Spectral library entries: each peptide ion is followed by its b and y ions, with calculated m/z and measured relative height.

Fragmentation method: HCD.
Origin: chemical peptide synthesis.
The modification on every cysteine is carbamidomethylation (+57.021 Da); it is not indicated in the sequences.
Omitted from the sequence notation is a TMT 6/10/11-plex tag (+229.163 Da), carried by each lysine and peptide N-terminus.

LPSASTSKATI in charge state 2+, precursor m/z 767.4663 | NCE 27
343.25[100%] (b1)
440.31[1%] (b2)
527.34[2%] (b3)
596.34[19%] (y10(2+))
598.38[3%] (b4)
615.88[8%] (b8(2+))
651.40[14%] (b9(2+))
661.44[2%] (y4)
685.41[1%] (b5)
701.92[19%] (b10(2+))
748.48[2%] (y5)
786.46[1%] (b6)
849.52[2%] (y6)
936.56[3%] (y7)
1007.59[1%] (y8)
1191.68[46%] (y10)

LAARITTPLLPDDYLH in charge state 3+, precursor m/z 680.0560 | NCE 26
156.08[100%] (y1)
269.16[12%] (y2)
321.22[1%] (b4(2+))
343.25[1%] (b1)
432.22[7%] (y3)
478.81[3%] (b7(2+))
547.25[6%] (y4)
583.88[5%] (b9(2+))
640.42[33%] (b10(2+))
641.43[7%] (b4)
746.46[14%] (b12(2+))
759.33[7%] (y6)
803.97[34%] (b13(2+))
885.50[36%] (b14(2+))
942.05[48%] (b15(2+))
956.61[1%] (b7)
1082.55[1%] (y9)
1279.83[3%] (b10)

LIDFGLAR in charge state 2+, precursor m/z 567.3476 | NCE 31
175.12[27%] (y1)
246.16[1%] (y2)
343.25[20%] (b1)
416.26[2%] (y4)
456.34[7%] (b2)
563.33[100%] (y5)
571.37[87%] (b3)
678.36[7%] (y6)
718.43[6%] (b4)
775.46[24%] (b5)
791.44[16%] (y7)
888.54[22%] (b6)
959.58[17%] (b7)

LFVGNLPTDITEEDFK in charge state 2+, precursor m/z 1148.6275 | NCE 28
343.25[25%] (b1)
376.28[15%] (y1)
490.32[33%] (b2)
523.34[74%] (y2)
589.39[45%] (b3)
638.37[12%] (y3)
646.41[14%] (b4)
712.36[3%] (y10(2+))
760.46[37%] (b5)
767.41[12%] (y4)
873.54[100%] (b6)
896.46[6%] (y5)
977.50[3%] (y15(2+))
997.50[16%] (y6)
1071.64[4%] (b8)
1110.59[36%] (y7)
1186.67[35%] (b9)
1225.61[5%] (y8)
1299.75[10%] (b10)
1326.66[4%] (y9)
1423.72[74%] (y10)
1529.84[4%] (b12)
1536.80[10%] (y11)
1650.84[4%] (y12)
1658.88[4%] (b13)
1707.86[14%] (y13)
1773.91[10%] (b14)
1954.00[3%] (y15)

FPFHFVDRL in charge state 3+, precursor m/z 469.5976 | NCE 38
288.20[20%] (y2)
377.24[100%] (b1)
379.71[9%] (b4(2+))
393.72[10%] (y6(2+))
403.23[7%] (y3)
453.25[2%] (b5(2+))
467.25[1%] (y7(2+))
474.29[22%] (b2)
502.30[30%] (y4)
515.78[1%] (y8(2+))
560.29[1%] (b7(2+))
621.36[87%] (b3)
649.37[60%] (y5)
758.42[3%] (b4)
786.43[10%] (y6)
933.49[2%] (y7)
1030.55[1%] (y8)

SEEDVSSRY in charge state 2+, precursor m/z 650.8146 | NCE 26
182.08[3%] (y1)
317.20[3%] (b1)
425.21[3%] (y3)
446.24[8%] (b2)
512.25[3%] (y4)
560.28[38%] (b8(2+))
575.29[10%] (b3)
611.31[80%] (y5)
690.31[100%] (b4)
726.34[8%] (y6)
789.38[20%] (b5)
855.38[8%] (y7)
876.41[8%] (b6)
963.45[3%] (b7)
984.43[3%] (y8)

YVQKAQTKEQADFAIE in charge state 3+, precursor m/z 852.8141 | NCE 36
148.06[50%] (y1)
261.14[70%] (y2)
393.23[80%] (b1)
489.31[40%] (b4(2+))
492.30[40%] (b2)
524.83[30%] (b5(2+))
588.86[40%] (b6(2+))
620.36[20%] (b3)
639.38[20%] (b7(2+))
818.01[20%] (b8(2+))
882.53[30%] (b9(2+))
946.56[20%] (b10(2+))
977.62[10%] (b4)
982.08[10%] (b11(2+))
1039.60[100%] (b12(2+))
1113.13[40%] (b13(2+))
1148.65[40%] (b14(2+))